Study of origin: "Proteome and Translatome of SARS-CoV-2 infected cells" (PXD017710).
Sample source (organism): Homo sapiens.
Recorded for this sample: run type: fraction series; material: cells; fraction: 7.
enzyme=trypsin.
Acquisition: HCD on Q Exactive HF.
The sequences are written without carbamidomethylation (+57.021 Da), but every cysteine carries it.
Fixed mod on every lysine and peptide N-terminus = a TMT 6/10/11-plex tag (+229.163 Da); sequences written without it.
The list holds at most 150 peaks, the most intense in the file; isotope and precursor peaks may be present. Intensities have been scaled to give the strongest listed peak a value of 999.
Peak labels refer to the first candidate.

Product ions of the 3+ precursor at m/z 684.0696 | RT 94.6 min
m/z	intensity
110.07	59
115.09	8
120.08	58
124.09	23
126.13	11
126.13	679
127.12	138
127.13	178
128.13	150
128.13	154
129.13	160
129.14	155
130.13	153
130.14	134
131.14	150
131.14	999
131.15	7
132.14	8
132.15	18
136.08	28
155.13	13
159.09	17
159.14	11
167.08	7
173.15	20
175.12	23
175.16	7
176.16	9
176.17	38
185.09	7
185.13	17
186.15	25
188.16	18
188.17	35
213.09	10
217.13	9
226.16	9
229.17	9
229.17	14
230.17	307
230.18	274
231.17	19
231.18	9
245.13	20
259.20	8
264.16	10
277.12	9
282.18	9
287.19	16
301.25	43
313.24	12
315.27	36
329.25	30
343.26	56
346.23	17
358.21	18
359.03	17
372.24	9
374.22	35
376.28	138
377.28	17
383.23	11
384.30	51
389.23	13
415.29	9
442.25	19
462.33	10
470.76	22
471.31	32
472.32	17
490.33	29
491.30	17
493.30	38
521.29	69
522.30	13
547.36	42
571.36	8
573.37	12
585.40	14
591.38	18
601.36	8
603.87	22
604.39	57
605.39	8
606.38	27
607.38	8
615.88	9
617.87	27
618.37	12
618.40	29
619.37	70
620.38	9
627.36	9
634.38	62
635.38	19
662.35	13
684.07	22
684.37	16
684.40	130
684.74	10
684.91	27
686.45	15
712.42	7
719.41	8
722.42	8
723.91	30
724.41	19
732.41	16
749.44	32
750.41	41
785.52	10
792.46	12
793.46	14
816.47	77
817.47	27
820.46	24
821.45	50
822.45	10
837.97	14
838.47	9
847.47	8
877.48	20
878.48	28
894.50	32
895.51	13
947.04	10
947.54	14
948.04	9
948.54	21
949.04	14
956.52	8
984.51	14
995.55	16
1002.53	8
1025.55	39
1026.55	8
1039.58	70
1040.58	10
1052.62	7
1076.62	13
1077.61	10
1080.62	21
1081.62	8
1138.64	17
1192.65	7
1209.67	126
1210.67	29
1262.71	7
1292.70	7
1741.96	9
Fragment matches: 376.28 is y1; 491.30 is y2; 604.39 is y3; 719.41 is y4; 816.47 is y5; 615.88 is y7²⁺; 287.19 is b1; 374.22 is b2; 521.29 is b3; 634.38 is b4; 820.46 is b5; 877.48 is b6; 617.87 is b7²⁺; 723.91 is b9²⁺; 837.97 is b11²⁺; 259.20 is a1; 346.23 is a2; 493.30 is a3; 606.38 is a4; 792.46 is a5; 684.07 is precursor³⁺; 601.36 is internal-WGK; 627.36 is internal-GKPD; 120.08 is Imm-F; 159.09 is Imm-W; 230.17 is cleaved tag; 126.13 is reporter; 126.13 is reporter; 127.12 is reporter; 127.13 is reporter; 128.13 is reporter; 128.13 is reporter; 129.13 is reporter; 129.14 is reporter; 130.13 is reporter; 130.14 is reporter; 131.14 is reporter; 131.14 is reporter; 131.15 is reporter; 132.14 is reporter iso1; 132.15 is reporter iso1; 231.17 is cleaved tag iso1; 377.28 is y1 iso1; 522.30 is b3 iso1; 605.39 is y3 iso1; 607.38 is a4 iso1; 618.37 is b7²⁺ iso1; 635.38 is b4 iso1; 724.41 is b9²⁺ iso1; 817.47 is y5 iso1; 838.47 is b11²⁺ iso1
ID: GSFLWGKPDLDK
Estimated probability: 99%
Lower-ranked matches: none in contention
PTMs: only the fixed ones | Molecular formula: C88[13C]12H155N18[15N]3O24 | Calculated monoisotopic mass: 2049.1867 Da | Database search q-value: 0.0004 | From protein: DNA excision repair protein ERCC-5 (ERCC5, P28715) | Taxon: Homo sapiens | Precursor neutral mass: 2049.187 Da | Order not fixed by the main ion series: none